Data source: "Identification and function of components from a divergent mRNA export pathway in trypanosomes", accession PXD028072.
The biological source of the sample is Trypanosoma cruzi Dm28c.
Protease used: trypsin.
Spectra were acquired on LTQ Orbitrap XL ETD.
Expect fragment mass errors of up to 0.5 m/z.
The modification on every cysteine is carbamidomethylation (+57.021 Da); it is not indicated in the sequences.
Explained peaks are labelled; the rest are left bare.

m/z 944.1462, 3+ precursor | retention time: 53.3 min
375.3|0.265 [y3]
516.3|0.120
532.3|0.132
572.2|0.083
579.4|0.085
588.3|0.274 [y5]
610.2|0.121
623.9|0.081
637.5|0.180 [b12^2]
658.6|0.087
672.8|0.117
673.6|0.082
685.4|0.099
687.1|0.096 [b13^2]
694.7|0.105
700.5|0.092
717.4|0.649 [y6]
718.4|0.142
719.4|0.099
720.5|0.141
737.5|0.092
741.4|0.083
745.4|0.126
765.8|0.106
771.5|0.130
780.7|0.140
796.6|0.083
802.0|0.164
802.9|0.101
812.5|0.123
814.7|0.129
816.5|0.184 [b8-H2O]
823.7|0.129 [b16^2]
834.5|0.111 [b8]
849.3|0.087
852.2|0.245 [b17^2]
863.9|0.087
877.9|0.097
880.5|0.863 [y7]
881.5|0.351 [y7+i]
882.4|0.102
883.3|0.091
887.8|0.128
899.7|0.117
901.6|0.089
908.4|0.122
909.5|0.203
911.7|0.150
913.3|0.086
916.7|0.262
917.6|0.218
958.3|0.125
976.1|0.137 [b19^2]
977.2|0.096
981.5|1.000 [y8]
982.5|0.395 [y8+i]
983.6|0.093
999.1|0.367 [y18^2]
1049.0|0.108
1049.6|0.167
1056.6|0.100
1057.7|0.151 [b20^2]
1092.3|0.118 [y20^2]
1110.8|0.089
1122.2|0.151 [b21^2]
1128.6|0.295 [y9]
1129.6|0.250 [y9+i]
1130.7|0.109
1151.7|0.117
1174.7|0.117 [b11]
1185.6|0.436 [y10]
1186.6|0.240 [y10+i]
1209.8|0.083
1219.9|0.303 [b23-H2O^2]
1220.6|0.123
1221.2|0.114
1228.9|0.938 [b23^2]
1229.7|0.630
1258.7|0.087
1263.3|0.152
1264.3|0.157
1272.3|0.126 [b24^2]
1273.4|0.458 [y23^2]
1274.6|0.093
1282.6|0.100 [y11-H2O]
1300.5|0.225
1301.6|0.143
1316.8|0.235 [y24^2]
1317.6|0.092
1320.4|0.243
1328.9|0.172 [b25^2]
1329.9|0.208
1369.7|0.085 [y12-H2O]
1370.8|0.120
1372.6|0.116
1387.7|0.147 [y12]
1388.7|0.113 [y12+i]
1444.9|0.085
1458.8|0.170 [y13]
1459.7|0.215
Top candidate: VVSQYASVKDPVVASDGFTYENVSIR - very high, 99%
Modifications: none
Calculated mass: 2829.4185 Da
Error: -0.6 ppm
Explained intensity: 53%
Bond coverage: 17 of 25
Source protein: RNA-binding protein (TCDM_00524, V5BSB1)
Protein positions: 137-162
Taxon: Trypanosoma cruzi
Measured neutral mass: 2829.417 Da
Residues the ladder does not order: Q4-A6, S7-V8, K9-P11, S15-D16, N22-V23